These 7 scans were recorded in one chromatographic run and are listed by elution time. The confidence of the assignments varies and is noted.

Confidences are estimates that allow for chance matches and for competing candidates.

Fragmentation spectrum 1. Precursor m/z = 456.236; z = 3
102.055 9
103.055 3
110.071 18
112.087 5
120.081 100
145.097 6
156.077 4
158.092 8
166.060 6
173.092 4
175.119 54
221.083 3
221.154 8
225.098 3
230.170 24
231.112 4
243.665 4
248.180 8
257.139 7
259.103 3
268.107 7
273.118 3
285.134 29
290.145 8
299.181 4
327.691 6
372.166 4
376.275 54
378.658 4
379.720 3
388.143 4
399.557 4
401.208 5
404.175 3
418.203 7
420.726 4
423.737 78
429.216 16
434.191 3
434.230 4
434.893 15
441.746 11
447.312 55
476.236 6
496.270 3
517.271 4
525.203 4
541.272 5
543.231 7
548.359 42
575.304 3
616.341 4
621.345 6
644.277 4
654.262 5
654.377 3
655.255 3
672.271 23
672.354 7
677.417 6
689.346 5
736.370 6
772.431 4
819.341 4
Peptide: FHSGNEFTAK[+229.1629]
Match probability: 99%
Other candidates: none in contention
Peak assignments: 120.081 imm(F), 447.312 y2, 376.275 y1, 548.359 y3, 285.134 b2, 230.170 tag ion, 672.271 b6, 110.071 imm(H), 102.055 imm(E), 257.139 a2, 543.231 b5, 145.097 int. TA-CO, 677.417 y4-H2O, 654.262 b6-H2O, 372.166 b3, 644.277 a6, 819.341 b7, 173.092 int. TA, 388.143 int. SGNE, 225.098 int. HS, 259.103 int. SGN

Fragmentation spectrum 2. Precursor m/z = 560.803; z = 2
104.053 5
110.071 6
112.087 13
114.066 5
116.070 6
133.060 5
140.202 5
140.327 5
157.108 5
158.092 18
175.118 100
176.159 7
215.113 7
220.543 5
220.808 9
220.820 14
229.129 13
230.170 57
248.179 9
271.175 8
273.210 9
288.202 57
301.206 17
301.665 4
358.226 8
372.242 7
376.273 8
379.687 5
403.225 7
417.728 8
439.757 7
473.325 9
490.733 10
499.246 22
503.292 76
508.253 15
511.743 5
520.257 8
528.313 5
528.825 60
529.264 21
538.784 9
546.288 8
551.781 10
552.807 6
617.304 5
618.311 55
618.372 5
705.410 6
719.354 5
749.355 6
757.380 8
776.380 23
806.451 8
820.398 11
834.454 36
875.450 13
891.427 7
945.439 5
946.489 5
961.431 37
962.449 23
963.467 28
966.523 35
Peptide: [+229.1629]-AAMDTGVAR
Match probability: 99%
Other candidates: none in contention
Peak assignments: 175.118 y1, 503.292 b3, 230.170 tag ion, 618.311 b4, 776.380 b6, 158.092 y1-NH3, 301.206 b1, 112.087 imm(R-NH3), 229.129 y2-NH3, 875.450 b7, 820.398 y8, 273.210 a1, 372.242 b2, 749.355 y7, 104.053 imm(M), 157.108 y1-H2O, 719.354 b5, 946.489 b8

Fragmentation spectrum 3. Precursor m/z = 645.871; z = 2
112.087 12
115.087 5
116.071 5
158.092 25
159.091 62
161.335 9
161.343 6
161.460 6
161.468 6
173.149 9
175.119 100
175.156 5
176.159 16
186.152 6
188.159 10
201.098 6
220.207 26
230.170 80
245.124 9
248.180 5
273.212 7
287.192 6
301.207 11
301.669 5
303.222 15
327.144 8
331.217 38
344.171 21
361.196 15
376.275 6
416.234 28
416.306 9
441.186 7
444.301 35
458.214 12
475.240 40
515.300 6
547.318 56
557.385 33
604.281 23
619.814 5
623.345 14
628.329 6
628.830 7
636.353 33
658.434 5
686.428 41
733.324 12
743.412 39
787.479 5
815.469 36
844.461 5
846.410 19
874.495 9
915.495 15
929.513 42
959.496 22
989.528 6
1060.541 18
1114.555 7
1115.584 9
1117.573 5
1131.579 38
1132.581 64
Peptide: [+229.1629]-ADVLDTALSR via the M+1 peak
Match probability: 99%
Other candidates: none in contention
Peak assignments: 175.119 y1, 230.170 tag ion, 547.318 y5, 743.412 b5, 416.234 b2, 158.092 y1-NH3, 915.495 b7, 112.087 imm(R-NH3), 301.207 b1, 245.124 y2-NH3, 874.495 y8, 273.212 a1, 989.528 y9, 515.300 b3, 844.461 b6

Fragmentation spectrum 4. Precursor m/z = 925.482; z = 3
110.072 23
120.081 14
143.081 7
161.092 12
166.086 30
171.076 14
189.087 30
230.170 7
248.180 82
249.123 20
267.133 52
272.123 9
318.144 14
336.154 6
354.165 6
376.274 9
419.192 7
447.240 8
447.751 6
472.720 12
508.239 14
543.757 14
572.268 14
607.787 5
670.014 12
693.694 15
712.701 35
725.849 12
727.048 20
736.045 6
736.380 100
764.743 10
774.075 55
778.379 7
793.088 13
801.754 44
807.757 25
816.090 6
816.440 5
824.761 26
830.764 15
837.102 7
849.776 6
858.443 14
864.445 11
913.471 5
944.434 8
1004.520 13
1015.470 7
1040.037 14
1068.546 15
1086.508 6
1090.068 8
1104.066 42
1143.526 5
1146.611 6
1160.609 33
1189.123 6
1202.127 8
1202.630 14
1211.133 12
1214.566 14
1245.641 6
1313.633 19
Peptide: [+229.1629]-NGEPTTDAQAALMGTVLTMAGHK[+229.1629] via the M+2 peak
Match probability: 60%
Other candidates: none of these (confidence 40%)
Peak assignments: 110.072 imm(H), 1214.566 b10, 944.434 b7, 1015.470 b8, 1143.526 b9

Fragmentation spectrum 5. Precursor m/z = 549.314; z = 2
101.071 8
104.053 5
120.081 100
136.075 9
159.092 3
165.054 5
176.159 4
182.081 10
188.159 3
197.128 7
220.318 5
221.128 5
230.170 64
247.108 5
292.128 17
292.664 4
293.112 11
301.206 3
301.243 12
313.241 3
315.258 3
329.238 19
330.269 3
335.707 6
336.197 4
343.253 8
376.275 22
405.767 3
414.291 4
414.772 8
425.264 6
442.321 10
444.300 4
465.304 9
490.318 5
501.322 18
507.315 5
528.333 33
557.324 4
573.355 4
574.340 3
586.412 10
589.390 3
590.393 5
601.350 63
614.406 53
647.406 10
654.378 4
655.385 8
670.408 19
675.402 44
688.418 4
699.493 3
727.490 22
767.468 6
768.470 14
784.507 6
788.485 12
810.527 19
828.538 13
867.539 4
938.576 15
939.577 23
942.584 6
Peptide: [+229.1629]-AINFLQY
Match probability: 95%
Other candidates: none in contention
Peak assignments: 120.081 imm(F), 230.170 tag ion, 675.402 b4, 528.333 b3, 292.128 y2-H2O, 788.485 b5, 293.112 y2-NH3, 647.406 a4, 182.081 y1, 136.075 imm(Y), 101.071 imm(Q), 414.291 b2, 301.206 b1

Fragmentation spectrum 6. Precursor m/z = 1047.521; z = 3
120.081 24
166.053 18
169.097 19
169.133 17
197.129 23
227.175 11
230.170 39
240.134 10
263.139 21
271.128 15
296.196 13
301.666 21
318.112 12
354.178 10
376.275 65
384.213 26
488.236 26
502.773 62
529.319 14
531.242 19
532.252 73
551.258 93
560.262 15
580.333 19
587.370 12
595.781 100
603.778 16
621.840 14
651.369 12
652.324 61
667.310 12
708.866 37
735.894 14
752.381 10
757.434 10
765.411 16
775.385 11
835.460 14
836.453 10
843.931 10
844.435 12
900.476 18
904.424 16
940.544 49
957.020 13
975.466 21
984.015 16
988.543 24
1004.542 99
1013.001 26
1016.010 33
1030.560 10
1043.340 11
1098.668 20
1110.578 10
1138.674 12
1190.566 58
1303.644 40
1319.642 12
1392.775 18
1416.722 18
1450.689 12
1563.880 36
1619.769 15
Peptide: [+229.1629]-ALDMDEASGALISSVMEGEPAANAGM[+15.9949]K[+229.1629] via the M+1 peak
Match probability: 99%
Other candidates: none in contention
Peak assignments: 1004.542 y8, 376.275 y1, 502.773 y8++, 1190.566 b10, 940.544 y8-CH4SO, 1303.644 b11, 230.170 tag ion, 975.466 b7, 580.333 y3, 1416.722 b12, 765.411 y5, 904.424 b6, 1619.769 y14-NH3, 529.319 b3, 1450.689 y12, 318.112 int. MEG, 651.369 y4, 587.370 y4-CH4SO, 1319.642 y11, 775.385 b5, 836.453 y6, 354.178 int. PAAN, 240.134 int. PAA

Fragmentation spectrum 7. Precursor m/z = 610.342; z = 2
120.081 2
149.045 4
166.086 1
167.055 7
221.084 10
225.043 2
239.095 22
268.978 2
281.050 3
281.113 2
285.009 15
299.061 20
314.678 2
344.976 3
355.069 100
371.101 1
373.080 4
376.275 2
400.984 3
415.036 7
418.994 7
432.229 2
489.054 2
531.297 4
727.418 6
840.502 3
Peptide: [+229.1629]-SDVPVLVDF
Match probability: 90%
Other candidates: none in contention
Peak assignments: 727.418 b5, 531.297 b3, 840.502 b6, 281.113 y2, 120.081 imm(F), 432.229 b2, 166.086 y1

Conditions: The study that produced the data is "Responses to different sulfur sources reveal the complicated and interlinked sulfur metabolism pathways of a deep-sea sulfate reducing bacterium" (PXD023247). Sample from Oceanidesulfovibrio marinus. Experimental condition: run type: fraction series; strain: CS1; material: cells. The peptides result from digestion with trypsin. Instrument: Q Exactive Plus, HCD.